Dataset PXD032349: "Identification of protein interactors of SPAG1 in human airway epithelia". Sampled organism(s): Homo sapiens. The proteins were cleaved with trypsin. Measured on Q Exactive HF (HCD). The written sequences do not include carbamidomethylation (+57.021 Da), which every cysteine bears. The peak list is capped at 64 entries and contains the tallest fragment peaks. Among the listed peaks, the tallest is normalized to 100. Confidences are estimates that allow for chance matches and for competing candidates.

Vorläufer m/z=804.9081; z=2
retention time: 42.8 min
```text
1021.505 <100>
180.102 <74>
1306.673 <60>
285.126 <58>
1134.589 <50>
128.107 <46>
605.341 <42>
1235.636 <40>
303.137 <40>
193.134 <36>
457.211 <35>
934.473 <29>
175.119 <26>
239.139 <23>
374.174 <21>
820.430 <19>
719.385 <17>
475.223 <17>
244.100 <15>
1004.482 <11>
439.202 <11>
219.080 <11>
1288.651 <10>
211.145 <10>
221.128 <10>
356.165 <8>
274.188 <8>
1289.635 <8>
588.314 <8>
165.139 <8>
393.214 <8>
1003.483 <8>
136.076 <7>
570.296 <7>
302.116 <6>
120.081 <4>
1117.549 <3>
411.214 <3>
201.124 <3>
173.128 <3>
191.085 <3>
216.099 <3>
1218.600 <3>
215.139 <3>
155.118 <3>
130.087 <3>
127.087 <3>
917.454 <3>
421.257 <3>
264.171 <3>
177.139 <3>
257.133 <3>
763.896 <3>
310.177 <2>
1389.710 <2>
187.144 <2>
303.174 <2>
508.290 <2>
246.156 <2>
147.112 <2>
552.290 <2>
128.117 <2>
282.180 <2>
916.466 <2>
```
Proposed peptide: (+42.01)-LM(+15.99)ATLSNTNPSFVR
ID confidence: high, 85%
Close rivals: other, very low, 15%
Calculated monoisotopic mass: 1607.7977 Da
Precursor mass error: +2.4 ppm
Bonds covered: 12 of 13
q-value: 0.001
Source protein: Myosin-14 (MYH14, Q7Z406)
Order not shown by the fragments: L1-M2
Explained peaks: 120.08 is imm F; 128.11 is a1; 173.13 is internal-LS-CO; 175.12 is y1; 187.14 is internal-TL-CO; 191.09 is internal-M(+15.99)A-CO; 201.12 is internal-LS; 215.14 is internal-TL; 216.10 is internal-NT; 219.08 is internal-M(+15.99)A; 239.14 is b2-CH4SO; 274.19 is y2; 285.13 is b2-H2O; 303.14 is b2; 310.18 is b3-CH4SO; 356.17 is b3-H2O; 374.17 is b3; 421.26 is y3; 457.21 is b4-H2O; 475.22 is b4; 508.29 is y4; 570.30 is b5-H2O; 605.34 is y5; 719.39 is y6; 820.43 is y7; 916.47 is y8-H2O; 917.45 is y8-NH3; 934.47 is y8; 1021.51 is y9; 1134.59 is y10; 1218.60 is y11-NH3; 1235.64 is y11; 1306.67 is y12; 1389.71 is y13-CH4SO